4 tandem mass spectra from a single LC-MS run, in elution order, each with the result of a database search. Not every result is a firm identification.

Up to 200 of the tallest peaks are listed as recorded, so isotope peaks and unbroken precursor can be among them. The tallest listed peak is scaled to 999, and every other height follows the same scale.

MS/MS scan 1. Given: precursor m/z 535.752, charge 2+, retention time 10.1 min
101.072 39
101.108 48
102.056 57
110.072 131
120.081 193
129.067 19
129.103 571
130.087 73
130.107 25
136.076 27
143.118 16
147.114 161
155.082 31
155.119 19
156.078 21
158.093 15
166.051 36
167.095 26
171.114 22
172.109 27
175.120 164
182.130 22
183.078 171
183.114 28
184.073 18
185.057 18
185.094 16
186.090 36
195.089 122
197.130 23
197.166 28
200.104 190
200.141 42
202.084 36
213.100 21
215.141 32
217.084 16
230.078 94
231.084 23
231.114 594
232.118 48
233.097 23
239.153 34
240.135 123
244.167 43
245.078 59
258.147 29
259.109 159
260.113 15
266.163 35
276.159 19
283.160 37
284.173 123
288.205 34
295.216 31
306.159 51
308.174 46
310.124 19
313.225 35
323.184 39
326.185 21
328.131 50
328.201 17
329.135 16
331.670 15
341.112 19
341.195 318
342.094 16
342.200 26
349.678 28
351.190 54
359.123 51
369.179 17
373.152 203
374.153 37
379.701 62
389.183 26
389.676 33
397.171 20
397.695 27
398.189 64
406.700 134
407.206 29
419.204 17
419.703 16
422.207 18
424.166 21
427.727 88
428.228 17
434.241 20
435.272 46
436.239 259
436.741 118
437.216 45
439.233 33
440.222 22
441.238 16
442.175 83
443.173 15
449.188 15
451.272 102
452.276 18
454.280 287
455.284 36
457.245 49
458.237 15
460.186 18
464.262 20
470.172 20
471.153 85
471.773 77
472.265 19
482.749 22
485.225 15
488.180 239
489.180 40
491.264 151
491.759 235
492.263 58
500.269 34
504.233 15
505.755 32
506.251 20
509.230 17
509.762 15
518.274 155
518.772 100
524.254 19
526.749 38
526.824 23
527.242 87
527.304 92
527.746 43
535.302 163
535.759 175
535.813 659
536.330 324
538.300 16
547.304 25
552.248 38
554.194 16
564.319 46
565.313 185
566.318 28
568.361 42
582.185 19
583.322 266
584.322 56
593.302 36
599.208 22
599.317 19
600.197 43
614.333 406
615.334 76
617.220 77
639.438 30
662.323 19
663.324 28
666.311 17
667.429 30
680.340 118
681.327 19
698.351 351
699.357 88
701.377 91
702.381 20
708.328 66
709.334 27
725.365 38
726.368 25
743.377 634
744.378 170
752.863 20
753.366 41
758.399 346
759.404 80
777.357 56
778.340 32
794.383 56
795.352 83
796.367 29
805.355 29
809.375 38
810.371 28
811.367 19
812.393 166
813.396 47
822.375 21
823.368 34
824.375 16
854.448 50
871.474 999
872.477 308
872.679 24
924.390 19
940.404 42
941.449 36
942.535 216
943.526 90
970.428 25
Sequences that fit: {"[-18.0106]-EFNDELGHK": 0.75}
Assignments: y(1) +K at 147.114, y(2) +H at 284.173, y(3) +G at 341.195, y(4) +L at 454.280, y(5) +E at 583.322, y(6) +D at 698.351, y(6)++ at 349.678, y(7) +N at 812.393, y(7)++ at 406.700, b(2) +[-18.0106]-EF at 259.109, b(3) +N at 373.152, b(4) +D at 488.180, b(5) +E at 617.220, b(8) +LGH at 924.390, y(1)-H2O at 129.103, y(1)-NH3 at 130.087, y(2)-H2O at 266.163, y(3)-H2O at 323.184, y(5)-H2O at 565.313, y(5)-H2O++ at 283.160, y(6)-H2O at 680.340, y(6)-NH3 at 681.327, y(7)-H2O at 794.383, y(7)-H2O++ at 397.695, y(7)-NH3++ at 398.189, y(8)-H2O at 941.449, b(4)-H2O at 470.172, b(4)-NH3 at 471.153, b(5)-H2O at 599.208, b(5)-NH3 at 600.197, a(2) at 231.114, a(4) at 460.186, precursor-H2O++ at 526.749, precursor-NH3++ at 527.242, internal-LGH at 308.174, internal-NDE-H2O at 341.112, internal-NDE at 359.123, internal-ELGH at 437.216, immonium K at 101.108, immonium E at 102.056, immonium H at 110.072, immonium F at 120.081, y(1)-H2O isotope at 130.107, a(2) isotope at 232.118, b(2) isotope at 260.113, y(3) isotope at 342.200, b(3) isotope at 374.153, y(4) isotope at 455.284, b(4) isotope at 489.180, precursor-NH3++ isotope at 527.746, y(5)-H2O isotope at 566.318, y(5) isotope at 584.322, y(6) isotope at 699.357, y(7) isotope at 813.396

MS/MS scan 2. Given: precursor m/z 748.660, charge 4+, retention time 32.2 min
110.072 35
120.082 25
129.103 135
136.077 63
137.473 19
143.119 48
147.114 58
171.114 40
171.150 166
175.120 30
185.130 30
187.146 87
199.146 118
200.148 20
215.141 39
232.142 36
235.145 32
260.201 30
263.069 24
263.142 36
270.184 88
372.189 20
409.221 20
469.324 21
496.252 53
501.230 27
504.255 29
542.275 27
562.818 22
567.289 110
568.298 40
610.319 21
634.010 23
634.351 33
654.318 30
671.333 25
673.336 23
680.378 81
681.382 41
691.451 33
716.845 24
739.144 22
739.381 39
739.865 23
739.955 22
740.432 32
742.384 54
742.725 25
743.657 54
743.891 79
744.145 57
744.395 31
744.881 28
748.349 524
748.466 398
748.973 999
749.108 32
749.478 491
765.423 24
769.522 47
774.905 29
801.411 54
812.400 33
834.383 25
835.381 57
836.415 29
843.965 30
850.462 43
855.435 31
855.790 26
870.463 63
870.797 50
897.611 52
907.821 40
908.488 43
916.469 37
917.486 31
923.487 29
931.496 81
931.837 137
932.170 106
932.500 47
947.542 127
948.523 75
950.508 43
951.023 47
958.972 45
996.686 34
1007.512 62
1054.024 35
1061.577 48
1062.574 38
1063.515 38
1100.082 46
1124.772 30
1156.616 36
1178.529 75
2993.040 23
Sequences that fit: {"VVALSGGYSRDEAAQ[+0.9840]KLALNPGLIASFSR": 0.35, "VVALSGGYSR[+0.9840]DEAAQKLALNPGLIASFSR": 0.15, "VVALSGGYSRDEAAQKLALNPGLIASFSR with an M+1 precursor": 0.05, "VVALSGGYSRDEAAQKLALN[+0.9840]PGLIASFSR": 0.05}
Assignments under the best match: y(1) +R at 175.120, y(3) +FS at 409.221, y(4) +S at 496.252, y(5) +A at 567.289, y(6) +I at 680.378, y(8) +GL at 850.462, y(9) +P at 947.542, y(10) +N at 1061.577, y(16)++ at 843.965, y(25)+++ at 870.463, b(2) +VV at 199.146, b(3) +A at 270.184, b(22)++ at 1100.082, b(23)++ +L at 1156.616, a(2) at 171.150, precursor-H2O++++ at 744.145, immonium F at 120.082, immonium Y at 136.077, b(2) isotope at 200.148, y(6) isotope at 681.382, precursor-H2O++++ isotope at 744.395, y(25)+++ isotope at 870.797, y(10) isotope at 1062.574

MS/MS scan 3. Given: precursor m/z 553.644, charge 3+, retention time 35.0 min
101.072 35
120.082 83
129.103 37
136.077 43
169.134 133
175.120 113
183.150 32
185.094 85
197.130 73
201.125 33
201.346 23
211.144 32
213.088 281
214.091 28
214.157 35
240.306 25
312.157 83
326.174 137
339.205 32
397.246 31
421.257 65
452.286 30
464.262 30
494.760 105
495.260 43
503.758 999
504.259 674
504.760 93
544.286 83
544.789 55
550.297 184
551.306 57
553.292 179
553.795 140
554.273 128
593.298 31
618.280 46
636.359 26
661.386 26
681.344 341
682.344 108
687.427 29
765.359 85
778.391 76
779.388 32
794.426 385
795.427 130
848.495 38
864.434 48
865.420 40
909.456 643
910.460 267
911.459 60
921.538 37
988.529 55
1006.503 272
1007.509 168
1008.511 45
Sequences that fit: {"FAPLQIPIGQEAAFR with an M+1 precursor": 0.65}
Assignments: y(1) +R at 175.120, y(4) +AAF at 464.262, y(5) +E at 593.298, y(7) +GQ at 778.391, y(9) +PI at 988.529, y(9)++ at 494.760, immonium Q at 101.072, immonium F at 120.082, y(9)++ isotope at 495.260, y(7) isotope at 779.388

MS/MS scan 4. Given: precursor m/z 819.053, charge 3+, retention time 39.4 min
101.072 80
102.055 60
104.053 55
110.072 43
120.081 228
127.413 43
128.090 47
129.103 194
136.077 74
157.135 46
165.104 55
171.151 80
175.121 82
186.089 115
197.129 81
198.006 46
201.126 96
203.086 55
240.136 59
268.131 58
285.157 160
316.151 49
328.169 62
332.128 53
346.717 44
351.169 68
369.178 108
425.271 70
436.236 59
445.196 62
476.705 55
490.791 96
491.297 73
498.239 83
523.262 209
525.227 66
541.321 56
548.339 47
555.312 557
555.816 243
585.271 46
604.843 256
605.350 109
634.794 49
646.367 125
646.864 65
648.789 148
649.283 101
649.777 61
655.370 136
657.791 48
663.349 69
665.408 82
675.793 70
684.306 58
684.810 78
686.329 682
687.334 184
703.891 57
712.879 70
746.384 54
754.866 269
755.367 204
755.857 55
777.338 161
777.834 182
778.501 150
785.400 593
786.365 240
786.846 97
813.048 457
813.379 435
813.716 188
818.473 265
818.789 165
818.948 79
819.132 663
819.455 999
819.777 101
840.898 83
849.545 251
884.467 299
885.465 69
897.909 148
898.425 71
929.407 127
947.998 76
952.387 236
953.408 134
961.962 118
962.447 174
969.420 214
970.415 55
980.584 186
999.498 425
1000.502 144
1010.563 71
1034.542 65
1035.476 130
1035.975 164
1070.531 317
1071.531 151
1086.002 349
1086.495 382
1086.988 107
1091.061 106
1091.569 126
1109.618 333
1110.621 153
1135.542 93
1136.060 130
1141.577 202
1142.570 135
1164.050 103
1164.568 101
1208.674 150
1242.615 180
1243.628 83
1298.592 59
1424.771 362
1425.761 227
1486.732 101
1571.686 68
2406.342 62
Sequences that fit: {"QGVTFQNGDPFTAADVVYSFNR plus a sodium ion in place of a proton (+21.982 Da), site not determined": 0.90}
Assignments: y(1) +R at 175.121, y(3) +FN at 436.236, y(4) +S at 523.262, y(5) +Y at 686.329, y(6) +V at 785.400, y(7) +V at 884.467, y(8) +D at 999.498, y(9) +A at 1070.531, y(10) +A at 1141.577, y(11) +T at 1242.615, y(13) +PF at 1486.732, y(15)++ +GD[+21.9819] at 840.898, y(16)++ +N at 897.909, y(17)++ +Q at 961.962, y(18)++ +F at 1035.476, y(19)++ +T at 1086.002, y(20)++ +V at 1135.542, y(21)++ +G at 1164.050, b(2) +QG at 186.089, b(3) +V at 285.157, b(9) at 969.420, b(15) at 1571.686, y(17)-NH3++ at 953.408, b(3)-NH3 at 268.131, b(4)-NH3 at 369.178, b(9)-NH3 at 952.387, a(1) at 101.072, precursor-H2O+++ at 813.048, internal-VT at 201.126, immonium F at 120.081, immonium Y at 136.077, y(5) isotope at 687.334, precursor-H2O+++ isotope at 813.379, precursor-H2O+++ 2nd isotope at 813.716, y(7) isotope at 885.465, b(9) isotope at 970.415, y(8) isotope at 1000.502, y(18)++ isotope at 1035.975, y(9) isotope at 1071.531, y(19)++ isotope at 1086.495, y(19)++ 2nd isotope at 1086.988, y(10) isotope at 1142.570, y(11) isotope at 1243.628

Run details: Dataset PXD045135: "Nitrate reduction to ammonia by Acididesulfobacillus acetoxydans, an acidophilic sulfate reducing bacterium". Origin (species): Acididesulfobacillus acetoxydans. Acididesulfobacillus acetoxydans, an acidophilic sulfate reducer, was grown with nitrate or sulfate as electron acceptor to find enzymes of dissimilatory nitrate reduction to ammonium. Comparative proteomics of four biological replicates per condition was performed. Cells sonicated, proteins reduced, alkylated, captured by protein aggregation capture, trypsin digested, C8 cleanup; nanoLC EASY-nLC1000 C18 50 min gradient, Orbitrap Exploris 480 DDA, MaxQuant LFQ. Enzyme: trypsin. The fragmentation method was HCD, and the measurements were made on Orbitrap Exploris 480.